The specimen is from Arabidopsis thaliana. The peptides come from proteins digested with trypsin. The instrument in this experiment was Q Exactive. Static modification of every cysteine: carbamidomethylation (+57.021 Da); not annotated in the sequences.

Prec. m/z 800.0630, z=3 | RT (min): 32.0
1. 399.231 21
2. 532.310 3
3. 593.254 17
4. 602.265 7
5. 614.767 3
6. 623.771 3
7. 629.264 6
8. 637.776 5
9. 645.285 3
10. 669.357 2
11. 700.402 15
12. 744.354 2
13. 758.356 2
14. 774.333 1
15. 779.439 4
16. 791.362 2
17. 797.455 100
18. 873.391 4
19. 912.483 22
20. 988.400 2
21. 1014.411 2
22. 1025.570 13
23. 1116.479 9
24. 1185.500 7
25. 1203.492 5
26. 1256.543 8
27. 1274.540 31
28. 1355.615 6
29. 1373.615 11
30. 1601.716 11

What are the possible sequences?
LEEEEKDDGASAVLDPPAAVNTK
How sure: 99%

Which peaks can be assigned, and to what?
y(8) (797.455) | b(12) (1274.540) | y(9) (912.483) | y(8)²⁺ (399.231) | b(11)-H2O²⁺ (593.254) | y(7) (700.402) | y(10) (1025.570) | b(15) (1601.716) | b(13) (1373.615) | b(10) (1116.479) | b(12)-H2O (1256.543) | b(11)²⁺ (602.265) | b(11)-H2O (1185.500) | b(12)-NH3²⁺ (629.264) | b(13)-H2O (1355.615) | b(11) (1203.492) | b(12)²⁺ (637.776) | y(8)-H2O (779.439) | b(7) (873.391) | y(5) (532.310) | b(6) (758.356) | b(8) (988.400)

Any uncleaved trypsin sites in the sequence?
Number missed: 1, directly after K6.

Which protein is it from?
(thale cress) hypothetical protein (At1g60000, A0A178WD38), residues 64 to 86.

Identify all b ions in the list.
b6, b7, b8, b10, b11, b12, b13 and b15.